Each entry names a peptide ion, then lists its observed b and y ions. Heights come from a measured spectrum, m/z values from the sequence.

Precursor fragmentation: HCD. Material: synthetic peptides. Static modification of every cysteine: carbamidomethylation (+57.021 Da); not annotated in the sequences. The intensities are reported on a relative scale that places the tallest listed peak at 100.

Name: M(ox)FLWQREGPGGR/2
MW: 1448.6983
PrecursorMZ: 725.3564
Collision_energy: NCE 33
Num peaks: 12
175.119 52 y1
295.111 26 b2
386.215 23 y4
408.195 42 b3
443.236 100 y5
572.279 33 y6
578.305 9 y10^2
651.839 35 y11^2
856.438 11 y8
1007.477 11 b7
1042.518 9 y9
1064.498 18 b8

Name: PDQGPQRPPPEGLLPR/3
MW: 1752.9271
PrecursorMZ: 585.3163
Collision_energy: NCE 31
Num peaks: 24
175.119 6 y1
213.087 31 b2
272.172 5 y2
341.146 16 b3
385.256 4 y3
390.193 6 b7^2
391.232 2 y7^2
398.167 6 b4
438.720 11 b8^2
439.758 9 y8^2
487.246 8 b9^2
488.285 17 y9^2
555.361 18 y5
566.335 11 y10^2
600.294 1 b11^2
630.365 4 y11^2
678.891 49 y12^2
684.404 7 y6
707.402 100 y13^2
771.431 88 y14^2
781.457 21 y7
828.944 100 y15^2
878.509 8 y8
975.562 26 y9

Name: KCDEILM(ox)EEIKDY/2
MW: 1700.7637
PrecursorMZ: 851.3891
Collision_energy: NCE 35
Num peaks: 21
182.081 13 y1
289.133 25 b2
297.108 13 y2
380.189 5 b6^2
404.160 25 b3
425.203 100 y3
453.707 11 b7^2
533.202 19 b4
538.287 19 y4
646.286 47 b5
667.330 7 y5
759.371 47 b6
760.852 21 b12^2
796.372 6 y6
906.406 14 b7
943.408 7 y7
1035.448 13 b8
1056.492 7 y8
1164.491 28 b9
1169.576 4 y9
1277.575 11 b10

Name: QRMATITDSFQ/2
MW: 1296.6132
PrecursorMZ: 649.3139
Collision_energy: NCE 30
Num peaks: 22
147.076 100 y1
285.167 3 b2
294.145 45 y2
294.650 1 b5^2
351.192 2 b6^2
381.177 5 y3
401.716 5 b7^2
416.207 2 b3
459.229 10 b8^2
487.245 7 b4
496.204 2 y4
502.745 11 b9^2
588.292 11 b5
597.251 5 y5
701.376 30 b6
710.336 1 y6
802.424 13 b7
811.383 4 y7
917.451 32 b8
1004.483 35 b9
1151.551 33 b10
1169.562 1 y10